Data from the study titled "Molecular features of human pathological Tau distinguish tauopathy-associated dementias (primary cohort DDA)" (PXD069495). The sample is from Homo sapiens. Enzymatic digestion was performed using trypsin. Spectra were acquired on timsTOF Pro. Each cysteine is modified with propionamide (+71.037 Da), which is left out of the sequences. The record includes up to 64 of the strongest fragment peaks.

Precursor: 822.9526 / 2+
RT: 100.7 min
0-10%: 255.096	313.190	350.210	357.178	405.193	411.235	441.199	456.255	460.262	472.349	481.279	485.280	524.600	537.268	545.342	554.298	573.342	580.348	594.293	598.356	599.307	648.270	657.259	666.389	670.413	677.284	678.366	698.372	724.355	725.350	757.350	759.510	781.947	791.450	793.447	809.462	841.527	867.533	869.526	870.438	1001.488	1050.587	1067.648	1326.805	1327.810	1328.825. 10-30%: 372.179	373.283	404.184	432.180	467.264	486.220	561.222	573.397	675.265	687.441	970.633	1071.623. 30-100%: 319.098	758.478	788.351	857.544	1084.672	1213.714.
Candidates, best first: {"[Acetyl]-M[Oxidation]ELENIVANTVLLK": "99%"}
Error: +6.2 ppm
Matched intensity: 73%
Cleavages seen: 10 of 13
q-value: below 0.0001
Measured neutral mass: 1643.891 Da
Order not shown by the fragments: M1-E2, L12-K14
Fragment assignments: 373.28 [y3], 472.35 [y4], 573.40 [y5], 687.44 [y6], 758.48 [y7], 857.54 [y8], 970.63 [y9], 1084.67 [y10], 1213.71 [y11], 1326.81 [y12], 319.10 [b2], 432.18 [b3], 561.22 [b4], 675.27 [b5], 788.35 [b6], 670.41 [y6-NH3], 1067.65 [y10-NH3], 598.36 [y11-H2O 2+], 255.10 [b2-CH4SO], 657.26 [b5-H2O], 724.36 [b6-CH4SO], 404.18 [a3], 357.18 [int LEN], 372.18 [int ELE], 486.22 [int ELEN], 1327.81 [y12 iso1], 1328.83 [y12 iso2]